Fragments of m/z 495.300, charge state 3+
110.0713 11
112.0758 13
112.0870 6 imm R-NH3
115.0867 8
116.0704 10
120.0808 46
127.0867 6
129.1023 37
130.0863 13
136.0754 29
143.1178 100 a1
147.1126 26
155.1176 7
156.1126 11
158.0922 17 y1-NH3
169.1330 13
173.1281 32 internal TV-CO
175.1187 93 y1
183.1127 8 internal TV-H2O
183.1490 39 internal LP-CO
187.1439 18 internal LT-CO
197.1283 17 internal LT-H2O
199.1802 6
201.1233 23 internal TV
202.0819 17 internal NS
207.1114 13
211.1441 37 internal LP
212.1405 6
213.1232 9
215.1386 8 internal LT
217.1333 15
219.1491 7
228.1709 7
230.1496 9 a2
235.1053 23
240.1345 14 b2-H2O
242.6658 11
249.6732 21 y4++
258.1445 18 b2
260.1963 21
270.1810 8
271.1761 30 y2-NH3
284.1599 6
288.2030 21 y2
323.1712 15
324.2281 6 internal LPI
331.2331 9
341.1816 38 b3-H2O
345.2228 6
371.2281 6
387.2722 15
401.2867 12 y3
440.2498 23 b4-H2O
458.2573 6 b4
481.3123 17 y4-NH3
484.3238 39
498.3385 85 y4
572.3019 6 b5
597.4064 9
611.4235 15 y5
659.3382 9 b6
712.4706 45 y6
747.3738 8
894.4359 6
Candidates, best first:
* (cam)-ISTVNSLTLPILR (likely, 75%)
Neutral mass: 1482.878 Da

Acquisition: Enzyme: trypsin. Fragmentation used: HCD.